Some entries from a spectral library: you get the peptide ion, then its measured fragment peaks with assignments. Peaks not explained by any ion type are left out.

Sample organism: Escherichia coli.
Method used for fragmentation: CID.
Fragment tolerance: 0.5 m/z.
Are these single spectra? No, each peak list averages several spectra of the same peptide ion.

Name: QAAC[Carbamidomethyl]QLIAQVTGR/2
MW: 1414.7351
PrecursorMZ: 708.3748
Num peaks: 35
232.2 8 y2+
333.3 20 y3+
432.3 22 y4+
541.3 6 b5-H2O+
542.3 11 b5-NH3+ or y5-H2O+
560.3 31 y5+
561.4 8 y5+ M+1
631.4 100 y6+
632.4 26 y6+ M+1
654.4 13 b6-H2O+
655.3 52 b6-NH3+
656.3 16 b6-NH3+ M+1
672.3 6 b6+
699.6 30 precursor-H2O++
744.5 44 y7+
745.5 14 y7+ M+1
767.5 15 b7-H2O+
768.3 22 b7-NH3+
769.3 9 b7-NH3+ M+1
785.4 10 b7+
838.6 5 b8-H2O+
839.4 9 b8-NH3+
856.4 5 b8+
857.5 23 y8+
858.6 10 y8+ M+1
985.6 14 y9+
986.6 6 y9+ M+1
1066.5 12 b10-NH3+
1067.5 6 b10-NH3+ M+1
1083.5 7 b10+
1145.6 10 y10+
1146.7 5 y10+ M+1
1184.5 7 b11+
1216.6 15 y11+
1217.7 9 y11+ M+1
ID confidence: confident

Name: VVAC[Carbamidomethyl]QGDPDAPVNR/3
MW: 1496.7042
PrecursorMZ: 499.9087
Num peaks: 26
243.1 45 y4++
278.7 17 y5++
289.2 7 y2+
365.7 27 b7++
375.8 62 y7-H2O++
384.8 100 y7++
388.2 20 y3+
389.3 4 y3+ M+1
414.0 4 b8++
430.1 5 b4+
442.2 4 y8++
461.6 11 y9-H2O++
470.8 8 y9++
485.2 73 y4+
486.2 12 y4+ M+1
525.7 4 y10-H2O++
534.6 5 y10++
546.8 11 b11-H2O++
556.3 10 y5+
558.1 12 b5+
641.3 7 y12-H2O++
650.2 8 y12++
730.1 66 b7+
768.3 11 y7+
942.3 11 b9+
1013.2 16 b10+
ID confidence: confident